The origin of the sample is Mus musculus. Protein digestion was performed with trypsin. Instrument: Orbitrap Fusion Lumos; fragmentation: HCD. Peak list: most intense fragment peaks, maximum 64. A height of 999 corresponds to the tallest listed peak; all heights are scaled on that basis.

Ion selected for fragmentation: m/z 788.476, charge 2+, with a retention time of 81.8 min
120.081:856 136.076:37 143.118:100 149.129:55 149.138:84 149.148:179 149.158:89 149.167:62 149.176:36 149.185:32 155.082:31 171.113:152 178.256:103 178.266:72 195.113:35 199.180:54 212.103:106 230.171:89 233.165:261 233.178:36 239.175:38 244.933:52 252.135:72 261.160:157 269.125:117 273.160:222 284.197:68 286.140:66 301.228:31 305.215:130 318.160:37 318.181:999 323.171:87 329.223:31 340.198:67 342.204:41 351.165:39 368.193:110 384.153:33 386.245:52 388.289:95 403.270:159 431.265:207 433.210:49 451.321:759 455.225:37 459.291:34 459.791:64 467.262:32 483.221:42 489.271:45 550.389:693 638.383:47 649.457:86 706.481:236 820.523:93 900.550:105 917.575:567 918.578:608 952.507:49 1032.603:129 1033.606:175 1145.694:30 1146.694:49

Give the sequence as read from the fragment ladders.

For the precursor at m/z 788.476 in charge state 2+, the neutral mass is 1574.937 Da.

In the y series, reading runs from the C-terminus and begins at water plus a proton (19.018):
y1 451.321: +432.303 = K(+304.21)
y2 550.389: +99.068 = V
y3 649.457: +99.068 = V
y4 706.481: +57.024 = G
y5 820.523: +114.042 = N
y6 917.575: +97.052 = P
y7 1032.603: +115.028 = D
y8 1145.694: +113.091 = L/I
Whole peptide (MH+) minus the last y ion: 430.25 = a stretch of undetermined residues

b ladder (N-terminus first), start = proton (1.007):
b2 171.113: +170.106 = a gap (could be A + V, or G + L/I, in either order)
b3 318.181: +147.068 = F
b4 431.265: +113.084 = L/I

Together the steps give [gap 170.106]FLLDPNGVVK(tmtpro), with each open stretch written as its mass. Leu and Ile weigh the same, so both are written L.

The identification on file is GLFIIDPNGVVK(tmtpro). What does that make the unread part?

170.106 Da is GL, whose residues add up to 170.106.
Total: 1574.936 Da calculated, 1574.937 Da from the precursor.

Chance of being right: 99%
Assignments:
120.081  imm. F
143.118  a2
171.113  b2
212.103  internal-PN
233.165  internal-LF-CO
261.160  internal-LF
269.125  internal-PNG
305.215  tag ion
318.181  b3
342.204  internal-IID
368.193  internal-PNGV
384.153  internal-DPNG
403.270  a4
431.265  b4
451.321  y1
459.291  y6++
467.262  internal-PNGVV
489.271  internal-FIID
550.389  y2
649.457  y3
706.481  y4
820.523  y5
900.550  y6-NH3
917.575  y6
918.578  y6 isotope
1032.603  y7
1145.694  y8